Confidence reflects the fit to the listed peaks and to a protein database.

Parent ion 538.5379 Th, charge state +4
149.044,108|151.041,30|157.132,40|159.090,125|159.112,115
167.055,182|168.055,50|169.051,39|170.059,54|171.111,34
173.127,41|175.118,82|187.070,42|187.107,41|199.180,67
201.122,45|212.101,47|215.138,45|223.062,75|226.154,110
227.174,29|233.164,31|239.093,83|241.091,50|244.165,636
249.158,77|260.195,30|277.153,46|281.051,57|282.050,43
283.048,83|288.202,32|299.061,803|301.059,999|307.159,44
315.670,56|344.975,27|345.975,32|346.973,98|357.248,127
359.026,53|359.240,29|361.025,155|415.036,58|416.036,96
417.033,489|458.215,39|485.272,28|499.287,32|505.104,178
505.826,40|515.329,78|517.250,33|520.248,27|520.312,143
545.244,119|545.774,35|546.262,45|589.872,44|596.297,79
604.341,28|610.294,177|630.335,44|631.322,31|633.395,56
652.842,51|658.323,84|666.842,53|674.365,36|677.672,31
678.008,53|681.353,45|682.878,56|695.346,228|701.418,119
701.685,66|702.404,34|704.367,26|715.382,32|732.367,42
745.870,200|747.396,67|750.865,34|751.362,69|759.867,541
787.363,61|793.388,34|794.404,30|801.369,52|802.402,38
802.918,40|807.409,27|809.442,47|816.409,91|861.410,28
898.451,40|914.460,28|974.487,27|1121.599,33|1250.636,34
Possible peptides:
  WRDSLEFREIGELYLPK: 0.99
PTMs: none; Chemical formula: C100H151N25O28; Matched intensity: 32%; Bond coverage: 12 of 16; From protein: Alpha-1-antichymotrypsin (SERPINA3, P01011); Residues: 299-315; Precursor neutral mass: 2150.122 Da; Order not shown by the fragments: W1-D3, F7-R8, P16-K17
Annotation:
244.17  y2
759.87  b12^2+
695.35  b11^2+
610.29  b9^2+
520.31  y4
357.25  y3
159.09  immonium W
545.24  b4
226.15  y2-H2O
816.41  b13^2+
658.32  b5
751.36  b12-NH3^2+
747.40  y12^2+
787.36  b6
633.40  y5
682.88  y11^2+
666.84  b10^2+
630.34  a5
458.22  b3
674.37  y11-NH3^2+
545.77  b8^2+
750.87  b12-H2O^2+
517.25  a4
807.41  b13-H2O^2+

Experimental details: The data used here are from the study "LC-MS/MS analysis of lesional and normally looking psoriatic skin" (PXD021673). The specimen is from Homo sapiens. Sample conditions: material: healthy skin; clinical group: healthy volunteer. Digested with trypsin. Note that the data were acquired on Q Exactive with HCD fragmentation.